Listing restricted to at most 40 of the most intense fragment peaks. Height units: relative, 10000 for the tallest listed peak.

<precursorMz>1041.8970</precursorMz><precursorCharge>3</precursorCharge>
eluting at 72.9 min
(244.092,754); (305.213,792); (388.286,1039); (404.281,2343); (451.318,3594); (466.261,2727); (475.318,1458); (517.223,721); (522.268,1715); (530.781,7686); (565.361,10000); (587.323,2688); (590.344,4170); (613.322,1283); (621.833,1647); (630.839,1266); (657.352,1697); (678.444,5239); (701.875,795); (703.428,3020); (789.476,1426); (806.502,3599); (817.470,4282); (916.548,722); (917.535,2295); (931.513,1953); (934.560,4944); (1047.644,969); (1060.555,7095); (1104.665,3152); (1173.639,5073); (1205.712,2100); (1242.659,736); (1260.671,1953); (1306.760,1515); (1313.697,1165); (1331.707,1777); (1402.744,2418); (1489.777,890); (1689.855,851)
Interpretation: [+304.2071]-VADLNNEISAASAEQTTGIQQINK[+304.2071] (99%)
Molecular formula: C120[13C]14H225N33[15N]4O47 | Precursor error: -0.4 ppm | Matched intensity: 77% | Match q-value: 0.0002 | Protein: Chemotaxis protein (Bd0663, Q6MQ24) | Organism: Bdellovibrio bacteriovorus | Order not shown by the fragments: A13-E14
Fragment ions: NE internal 244.092, cleaved tag 305.213, b1 404.281, y1 451.318, b2 475.318, y2 565.361, b3 590.344, y3 678.444, b4 703.428, y4-NH3 789.476, y4 806.502, b5 817.470, y5-NH3 917.535, b6 931.513, y5 934.560, y6 1047.644, b7 1060.555, y7 1104.665, b8 1173.639, y8 1205.712, b9-H2O 1242.659, b9 1260.671, y9 1306.760, b10-H2O 1313.697, b10 1331.707, b11 1402.744, b12 1489.777, b14 1689.855

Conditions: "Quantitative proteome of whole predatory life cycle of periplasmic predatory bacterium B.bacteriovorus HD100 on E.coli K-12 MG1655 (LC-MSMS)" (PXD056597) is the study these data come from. Organism(s): Bdellovibrio bacteriovorus HD100. Sample details: strain: HD100 and K-12 MG1655; material: cell pellet; genotype: wild type; medium: Ca/HEPES buffer. The peptides result from digestion with trypsin. MS used: Orbitrap Fusion Lumos.